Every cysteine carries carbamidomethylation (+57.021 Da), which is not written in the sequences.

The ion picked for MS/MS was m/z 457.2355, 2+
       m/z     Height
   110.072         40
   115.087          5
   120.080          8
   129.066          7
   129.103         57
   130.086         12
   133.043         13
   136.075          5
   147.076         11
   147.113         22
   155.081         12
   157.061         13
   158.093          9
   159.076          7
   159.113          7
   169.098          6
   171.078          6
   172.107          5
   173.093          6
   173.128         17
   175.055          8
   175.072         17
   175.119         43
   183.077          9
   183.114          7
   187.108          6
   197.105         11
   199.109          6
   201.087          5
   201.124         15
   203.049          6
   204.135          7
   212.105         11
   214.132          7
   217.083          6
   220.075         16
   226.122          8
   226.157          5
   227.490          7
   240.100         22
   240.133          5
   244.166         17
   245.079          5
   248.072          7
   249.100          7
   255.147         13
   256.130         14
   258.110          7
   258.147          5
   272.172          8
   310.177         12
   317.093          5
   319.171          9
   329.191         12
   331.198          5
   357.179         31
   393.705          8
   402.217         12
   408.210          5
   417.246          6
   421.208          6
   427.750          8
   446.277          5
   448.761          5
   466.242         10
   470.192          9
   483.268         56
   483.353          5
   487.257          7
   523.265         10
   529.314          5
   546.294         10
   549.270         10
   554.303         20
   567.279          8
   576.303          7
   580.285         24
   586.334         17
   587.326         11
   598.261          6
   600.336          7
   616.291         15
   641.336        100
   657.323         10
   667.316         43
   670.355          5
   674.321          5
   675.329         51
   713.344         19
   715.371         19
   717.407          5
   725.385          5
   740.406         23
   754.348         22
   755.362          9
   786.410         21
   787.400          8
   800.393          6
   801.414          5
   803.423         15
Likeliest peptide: LSPEDQPK
Match probability: 0.90
Runners-up: nothing close
Modifications: none; Theoretical neutral mass: 912.4553 Da; Backbone bonds with an ion: 6 of 7; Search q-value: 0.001; Order not shown by the fragments: D5-Q6
What each peak is: y1-H2O 129.103, y1-NH3 130.086, y1 147.113, a2 173.128, b2-H2O 183.114, b2 201.124, y2-H2O 226.157, y2 244.166, y6^2+ 357.179, y4 487.257, y5 616.291, y6 713.344, y7 800.393
Another precursor seems to contribute: CSSGGFGSR (2+), giving y1 175.119, b2 248.072, y3 319.171, y4 466.242, y5 523.265, y6 580.285, y7 667.316, y8 754.348

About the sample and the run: Taxonomy: Bos taurus. The peptides result from digestion with trypsin. The fragmentation method was HCD, and the measurements were made on Q Exactive HF.